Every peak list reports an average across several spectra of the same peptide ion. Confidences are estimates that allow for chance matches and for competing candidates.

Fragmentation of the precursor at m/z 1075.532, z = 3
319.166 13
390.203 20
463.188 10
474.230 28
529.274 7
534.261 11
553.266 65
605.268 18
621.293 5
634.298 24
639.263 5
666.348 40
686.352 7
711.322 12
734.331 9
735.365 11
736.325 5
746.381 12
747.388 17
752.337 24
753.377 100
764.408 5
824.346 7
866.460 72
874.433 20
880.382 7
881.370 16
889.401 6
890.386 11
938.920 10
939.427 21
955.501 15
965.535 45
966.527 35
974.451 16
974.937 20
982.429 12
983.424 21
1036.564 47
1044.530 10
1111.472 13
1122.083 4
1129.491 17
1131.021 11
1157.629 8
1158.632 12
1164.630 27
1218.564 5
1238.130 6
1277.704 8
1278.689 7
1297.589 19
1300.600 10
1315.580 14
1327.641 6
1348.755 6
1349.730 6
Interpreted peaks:
319.17: y3
390.20: y4
463.19: PAMY internal
474.23: b4
553.27: y5
605.27: b5
666.35: y6
734.33: b6-H2O
735.37: y7-H2O
752.34: b6
753.38: y7
866.46: y8
881.37: b7
955.50: y18^2
965.54: y9
966.53: y9+i
982.43: b8
1036.56: y10
1111.47: b9-H2O
1122.08: y21^2
1129.49: b9
1164.63: y11
1277.70: y12
1278.69: y12+i
1315.58: b11
1348.76: y13
Match: MTQIMFETFN[Deamidated]APAMYVAIQAVLSLYASGR (99%)
Share of listed intensity explained: 66%
Backbone bonds with an ion: 18 of 28
Order taken from the database: M1-I4, N10-A11, P12-V16, S27-R29

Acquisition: In terms of species, the sample is from Zea mays. The spectra were recorded with CID fragmentation.